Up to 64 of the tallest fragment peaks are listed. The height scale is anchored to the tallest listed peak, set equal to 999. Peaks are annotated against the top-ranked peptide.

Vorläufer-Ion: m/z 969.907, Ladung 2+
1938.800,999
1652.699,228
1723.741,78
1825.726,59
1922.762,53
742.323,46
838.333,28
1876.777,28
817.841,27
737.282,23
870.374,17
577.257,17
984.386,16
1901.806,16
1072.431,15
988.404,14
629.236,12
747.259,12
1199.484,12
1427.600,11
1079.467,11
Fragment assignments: 577.257 (y5), 737.282 (y6 +C(+57.02)), 838.333 (y7 +T), 1079.467 (y9 +QL), 1825.726 (y16), 988.404 (b9), 1938.800 (p)
Candidate: IPSSEDC(+57.02)AQLTC(+57.02)AESDR
Reliability: high
Molecular formula: C75H123N23O33S2
Monoisotopic mass: 1937.8095 Da
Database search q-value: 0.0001
Residues whose order the peaks leave open: P2-A8, A13-R17

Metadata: Digest: trypsin. What were the spectra measured on? timsTOF Pro.